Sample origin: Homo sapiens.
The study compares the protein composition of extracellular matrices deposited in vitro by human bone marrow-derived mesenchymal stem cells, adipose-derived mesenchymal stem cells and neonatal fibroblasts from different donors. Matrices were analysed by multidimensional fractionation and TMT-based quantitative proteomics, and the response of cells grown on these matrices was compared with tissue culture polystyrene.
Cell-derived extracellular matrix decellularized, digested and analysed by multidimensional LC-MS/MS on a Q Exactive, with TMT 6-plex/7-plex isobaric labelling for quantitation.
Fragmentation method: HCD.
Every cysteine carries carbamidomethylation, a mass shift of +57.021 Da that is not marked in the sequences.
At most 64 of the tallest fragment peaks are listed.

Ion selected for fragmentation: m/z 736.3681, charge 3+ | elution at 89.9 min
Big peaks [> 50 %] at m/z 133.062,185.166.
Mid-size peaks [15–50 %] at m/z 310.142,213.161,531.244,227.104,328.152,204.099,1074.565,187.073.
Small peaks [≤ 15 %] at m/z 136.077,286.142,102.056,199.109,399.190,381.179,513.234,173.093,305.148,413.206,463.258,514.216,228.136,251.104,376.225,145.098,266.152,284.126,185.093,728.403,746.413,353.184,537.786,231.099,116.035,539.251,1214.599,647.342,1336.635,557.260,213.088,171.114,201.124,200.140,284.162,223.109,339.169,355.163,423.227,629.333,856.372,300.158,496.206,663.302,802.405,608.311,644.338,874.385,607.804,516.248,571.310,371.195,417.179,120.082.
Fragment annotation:
y1 +N 133.062
y2 +A 204.099
y3 +T 305.148
y5 +PE 531.244
b2 +IV 213.161
b3 +Y 376.225
b4 +S 463.258
b6 +PS 647.342
b7 +V 746.413
b13 1336.635
y1-NH3 116.035
y2-NH3 187.073
y5-H2O 513.234
y5-NH3 514.216
b6-H2O 629.333
b7-H2O 728.403
a2 185.166
int(TA-CO) 145.098
int(TA) 173.093
int(SP) 185.093
int(PE-CO) 199.109
int(LN-CO) 200.140
int(TE-H2O) 213.088
int(YS-CO) 223.109
int(PE) 227.104
int(LN) 228.136
int(TE) 231.099
int(YS) 251.104
int(PSV-H2O) 266.152
int(PSV) 284.162
int(VEG) 286.142
int(PET-H2O) 310.142
int(PET) 328.152
int(SPSV) 371.195
int(PETA) 399.190
int(PSVE) 413.206
int(PSVEGS) 557.260
immonium E 102.056
immonium Y 136.077
Top candidate: IVYSPSVEGSSTELNLPETAN, very strong, 99%
Elemental formula: C95H151N23O37
Calculated mass: 2206.0641 Da
Taxon: Homo sapiens
Precursor neutral mass: 2206.082 Da
Order not shown by the fragments: I1-V2, P5-S6, E8-E13, L14-L16, P17-E18